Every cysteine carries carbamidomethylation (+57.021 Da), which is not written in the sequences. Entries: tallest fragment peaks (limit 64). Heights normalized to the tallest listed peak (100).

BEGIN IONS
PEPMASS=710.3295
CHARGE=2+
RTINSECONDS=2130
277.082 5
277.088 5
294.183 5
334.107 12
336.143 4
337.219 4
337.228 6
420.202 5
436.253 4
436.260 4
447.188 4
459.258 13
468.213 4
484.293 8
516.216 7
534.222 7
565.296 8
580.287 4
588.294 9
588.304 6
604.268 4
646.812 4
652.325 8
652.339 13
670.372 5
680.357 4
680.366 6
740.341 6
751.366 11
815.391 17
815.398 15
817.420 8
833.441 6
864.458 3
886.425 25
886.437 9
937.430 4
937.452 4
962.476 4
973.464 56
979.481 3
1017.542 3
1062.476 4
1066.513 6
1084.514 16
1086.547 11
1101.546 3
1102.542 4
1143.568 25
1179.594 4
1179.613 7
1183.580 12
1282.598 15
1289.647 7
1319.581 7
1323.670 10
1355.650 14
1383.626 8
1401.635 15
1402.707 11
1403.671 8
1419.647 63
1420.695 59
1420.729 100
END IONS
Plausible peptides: {"M(ox)EGLSAYSEAAFK": "99%"}
Modifications: oxidation on M1 | Elemental formula: C62H94N14O22S | Precursor error: +4.0 ppm | Backbone bonds with an ion: 9 of 12 | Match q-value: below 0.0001 | Residues whose order the peaks leave open: M1-E2, F12-K13
What each peak is: b2 277.088 | y2 294.183 | b3 334.107 | y4 436.253 | b4 447.188 | b5-H2O 516.216 | b5 534.222 | y5 565.296 | y6 652.325 | y7 815.391 | y8 886.425 | y9 973.464 | b11-CH4SO 1062.476 | y10 1086.547 | y11 1143.568 | precursor 1419.647
Looks chimeric with: IQLSDVQNVYNK, charge 2, m/z 710.88; its peaks: y7 864.458 | y8 979.481 | y9 1066.513 | y10 1179.594

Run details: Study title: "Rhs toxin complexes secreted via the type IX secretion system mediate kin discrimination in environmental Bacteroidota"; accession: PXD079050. The origin of the sample is Chryseobacterium nematophagum. Sample conditions: material: culture supernatant (secreted proteins); time: overnight culture; extract: TCA precipitation. Digestion enzyme: trypsin. Data were collected on timsTOF HT.